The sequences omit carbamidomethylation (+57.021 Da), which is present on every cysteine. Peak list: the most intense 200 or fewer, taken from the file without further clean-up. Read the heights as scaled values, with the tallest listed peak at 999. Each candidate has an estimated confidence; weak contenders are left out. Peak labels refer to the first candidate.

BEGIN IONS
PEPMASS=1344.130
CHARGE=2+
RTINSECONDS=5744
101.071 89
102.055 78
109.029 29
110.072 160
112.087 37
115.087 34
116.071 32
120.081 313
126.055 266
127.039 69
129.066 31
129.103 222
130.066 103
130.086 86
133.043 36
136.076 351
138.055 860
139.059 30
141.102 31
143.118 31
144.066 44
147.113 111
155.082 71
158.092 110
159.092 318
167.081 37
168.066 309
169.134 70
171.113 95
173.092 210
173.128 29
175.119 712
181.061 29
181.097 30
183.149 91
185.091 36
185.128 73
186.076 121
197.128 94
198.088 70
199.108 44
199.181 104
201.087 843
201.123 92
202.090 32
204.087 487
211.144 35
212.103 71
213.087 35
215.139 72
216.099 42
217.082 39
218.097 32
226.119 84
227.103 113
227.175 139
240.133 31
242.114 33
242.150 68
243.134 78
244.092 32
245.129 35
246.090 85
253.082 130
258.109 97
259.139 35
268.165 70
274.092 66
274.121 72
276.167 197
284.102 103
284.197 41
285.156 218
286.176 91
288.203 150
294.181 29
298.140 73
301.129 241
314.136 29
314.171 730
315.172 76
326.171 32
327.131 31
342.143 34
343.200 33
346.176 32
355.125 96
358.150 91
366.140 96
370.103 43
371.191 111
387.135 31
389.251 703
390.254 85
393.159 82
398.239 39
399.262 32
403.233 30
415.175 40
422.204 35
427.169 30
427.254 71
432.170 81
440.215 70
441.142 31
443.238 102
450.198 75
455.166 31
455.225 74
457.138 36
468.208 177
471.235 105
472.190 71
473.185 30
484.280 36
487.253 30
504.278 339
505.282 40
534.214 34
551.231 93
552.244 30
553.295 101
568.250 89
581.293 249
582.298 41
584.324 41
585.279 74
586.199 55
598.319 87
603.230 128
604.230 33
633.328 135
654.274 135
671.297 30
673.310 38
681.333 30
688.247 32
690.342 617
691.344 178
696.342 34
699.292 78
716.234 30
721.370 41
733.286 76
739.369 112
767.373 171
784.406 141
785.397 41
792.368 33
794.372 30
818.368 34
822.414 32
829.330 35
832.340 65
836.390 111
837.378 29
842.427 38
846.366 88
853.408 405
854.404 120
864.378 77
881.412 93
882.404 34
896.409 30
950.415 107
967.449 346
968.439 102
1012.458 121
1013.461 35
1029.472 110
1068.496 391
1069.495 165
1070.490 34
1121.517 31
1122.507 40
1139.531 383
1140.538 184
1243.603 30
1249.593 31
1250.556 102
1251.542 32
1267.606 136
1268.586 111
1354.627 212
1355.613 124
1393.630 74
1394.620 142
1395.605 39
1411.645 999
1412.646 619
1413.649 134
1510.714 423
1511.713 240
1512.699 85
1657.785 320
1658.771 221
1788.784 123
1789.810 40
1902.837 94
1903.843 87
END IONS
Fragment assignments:
m/z 1411.65: y13
m/z 201.09: b2
m/z 314.17: b3
m/z 175.12: y1
m/z 389.25: y3
m/z 1412.65: y13 isotope
m/z 690.34: y6
m/z 1510.71: y14
m/z 853.41: y7
m/z 1068.50: y9
m/z 1139.53: y10
m/z 136.08: imm Y
m/z 967.45: y8
m/z 504.28: y4
m/z 1657.79: y15
m/z 159.09: imm W
m/z 120.08: imm F
m/z 581.29: b6-NH3
m/z 301.13: int(NW)
m/z 1511.71: y14 isotope
m/z 285.16: int(LGN)
m/z 1354.63: y12
m/z 173.09: a2
m/z 276.17: y2
m/z 1140.54: y10 isotope
m/z 691.34: y6 isotope
m/z 767.37: b7-NH3
m/z 1069.50: y9 isotope
m/z 1394.62: y13-NH3
m/z 784.41: b7
m/z 227.18: int(IL)
m/z 1413.65: y13 2nd isotope
m/z 1012.46: b9-NH3
m/z 854.40: y7 isotope
m/z 158.09: y1-NH3
m/z 950.42: y8-NH3
m/z 471.24: int(LGNW)
m/z 199.18: int(IL-CO)
m/z 1250.56: y11-NH3
m/z 171.11: int(LG)
m/z 197.13: int(LT-H2O)
m/z 881.41: b8-NH3
m/z 286.18: a3
m/z 358.15: int(GNW)
m/z 101.07: imm Q
m/z 598.32: b6
m/z 246.09: int(NM)
m/z 390.25: y3 isotope
m/z 393.16: int(NMF)
m/z 432.17: int(WNM)
m/z 102.06: imm E
m/z 243.13: int(EI)
m/z 315.17: b3 isotope
m/z 450.20: int(ATNY)
m/z 1393.63: y13-H2O
m/z 215.14: int(LT)
m/z 427.25: b4
m/z 198.09: int(SQ-H2O)
m/z 216.10: int(SQ)
m/z 582.30: b6-NH3 isotope
m/z 284.20: int(ILG)
m/z 1122.51: y10-NH3
m/z 415.18: int(NWN)
m/z 505.28: y4 isotope
m/z 398.24: int(ILGN)
m/z 673.31: y6-NH3
m/z 112.09: imm R-NH3
m/z 484.28: b5
m/z 1013.46: b9-NH3 isotope
m/z 259.14: y2-NH3
m/z 1070.49: y9 2nd isotope
m/z 218.10: int(NM-CO)
m/z 202.09: b2 isotope
m/z 399.26: a4
m/z 1121.52: y10-H2O
m/z 143.12: int(LG-CO)
m/z 487.25: y4-NH3
m/z 1243.60: y22++
Top hit: AEILGNWNMFVGSQATNYGEDLTR picked at isotope +1
How sure: 90%
Chemical formula: C117H176N32O39S
Monoisotopic mass: 2685.2493 Da
Bonds covered: 19 of 23
Source protein: Reticulocalbin-3 (RCN3, Q96D15)
Location: 300-323
Precursor neutral mass: 2686.245 Da (M+1 peak)
Order not fixed by the main ion series: A1-E2, N8-M9, S13-Q14, G19-E20

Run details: Origin (species): Homo sapiens. Sample conditions: material: breast tumor biopsy tissue; clinical group: breast adenocarcinoma. Peptides were produced with trypsin as the protease. The experiment used HCD for fragmentation.